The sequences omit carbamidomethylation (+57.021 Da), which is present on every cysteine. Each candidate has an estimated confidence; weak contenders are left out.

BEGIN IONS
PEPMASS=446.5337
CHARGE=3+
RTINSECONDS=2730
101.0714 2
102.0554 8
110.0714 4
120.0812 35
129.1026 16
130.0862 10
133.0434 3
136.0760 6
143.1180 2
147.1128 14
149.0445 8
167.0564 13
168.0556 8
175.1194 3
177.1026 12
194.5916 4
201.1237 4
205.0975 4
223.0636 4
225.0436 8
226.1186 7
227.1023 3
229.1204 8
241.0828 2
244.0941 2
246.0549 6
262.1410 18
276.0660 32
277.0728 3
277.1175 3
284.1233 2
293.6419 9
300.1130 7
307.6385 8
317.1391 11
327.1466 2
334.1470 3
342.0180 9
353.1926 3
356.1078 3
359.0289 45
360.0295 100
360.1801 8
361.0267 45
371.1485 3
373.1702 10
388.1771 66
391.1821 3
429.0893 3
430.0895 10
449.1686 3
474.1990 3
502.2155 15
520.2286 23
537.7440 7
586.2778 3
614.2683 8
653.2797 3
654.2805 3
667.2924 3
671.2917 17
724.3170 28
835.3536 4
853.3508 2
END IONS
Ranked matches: {"CRAPEGFEEDK": "very high"}
Formula: C55H84N16O21S; Monoisotopic mass: 1336.5718 Da; Precursor mass error: +5.6 ppm; Backbone bonds with an ion: 9 of 10; Measured neutral mass: 1336.579 Da; Order not fixed by the main ion series: C1-R2
Peak annotations: 388.1771: b3, 120.0812: imm(F), 724.3170: y6, 520.2286: y4, 262.1410: y2, 671.2917: b6, 129.1026: y1-H2O, 502.2155: y4-H2O, 147.1128: y1, 177.1026: internal-GF-CO, 317.1391: b2, 130.0862: y1-NH3, 373.1702: y3-H2O, 360.1801: a3, 614.2683: b5, 102.0554: imm(E), 307.6385: b5(2+), 300.1130: b2-NH3, 835.3536: y7-H2O, 205.0975: internal-GF, 194.5916: b3(2+), 227.1023: internal-PE, 586.2778: a5, 371.1485: b3-NH3, 133.0434: a1, 334.1470: y5(2+), 391.1821: y3, 667.2924: y5, 474.1990: b8(2+), 277.1175: internal-FE, 653.2797: b6-H2O, 327.1466: b6-H2O(2+), 284.1233: internal-PEG, 853.3508: y7

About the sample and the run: The sample analysed here came from Homo sapiens. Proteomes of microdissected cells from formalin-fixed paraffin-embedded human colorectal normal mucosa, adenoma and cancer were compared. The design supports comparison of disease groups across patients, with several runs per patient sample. Sample details: material: colorectal tissue, microdissected cells (FFPE); clinical group: adenoma. Digest: trypsin. The peptide ions were fragmented by HCD.